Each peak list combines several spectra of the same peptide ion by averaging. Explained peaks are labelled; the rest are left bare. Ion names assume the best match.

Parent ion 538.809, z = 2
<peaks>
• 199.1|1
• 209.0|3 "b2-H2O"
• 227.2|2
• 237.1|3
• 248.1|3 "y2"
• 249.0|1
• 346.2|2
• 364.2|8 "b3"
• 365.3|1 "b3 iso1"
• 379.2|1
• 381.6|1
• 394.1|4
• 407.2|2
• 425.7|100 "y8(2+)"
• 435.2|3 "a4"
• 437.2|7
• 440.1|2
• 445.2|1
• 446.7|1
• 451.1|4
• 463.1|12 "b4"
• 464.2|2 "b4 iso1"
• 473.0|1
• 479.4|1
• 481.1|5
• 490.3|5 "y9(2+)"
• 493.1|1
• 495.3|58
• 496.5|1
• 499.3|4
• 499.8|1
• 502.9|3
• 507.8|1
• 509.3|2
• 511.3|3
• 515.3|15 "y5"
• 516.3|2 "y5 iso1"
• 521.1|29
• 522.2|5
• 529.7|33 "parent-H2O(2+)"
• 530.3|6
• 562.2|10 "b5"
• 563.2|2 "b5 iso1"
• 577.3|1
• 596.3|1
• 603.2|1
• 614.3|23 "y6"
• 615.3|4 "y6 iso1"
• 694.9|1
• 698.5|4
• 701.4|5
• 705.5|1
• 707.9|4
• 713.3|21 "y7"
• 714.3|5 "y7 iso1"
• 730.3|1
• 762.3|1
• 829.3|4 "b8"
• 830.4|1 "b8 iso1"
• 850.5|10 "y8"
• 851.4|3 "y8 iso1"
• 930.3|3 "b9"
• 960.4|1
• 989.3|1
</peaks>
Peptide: PEHVVPAVTK (99%)
Modified residues: none; Molecular formula: C49H81N13O14; Calculated mass: 1075.6026 Da; Explained intensity: 60%; Cleavages seen: 7 of 9; Source protein: Oligopeptidase A (prlC, P27298); Position in protein: 19-28; Stretches of unproven order: P6-V8

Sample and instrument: The biological material was derived from Escherichia coli. How were the ions fragmented? By CID. Fragment m/z values are accurate only to about 0.5.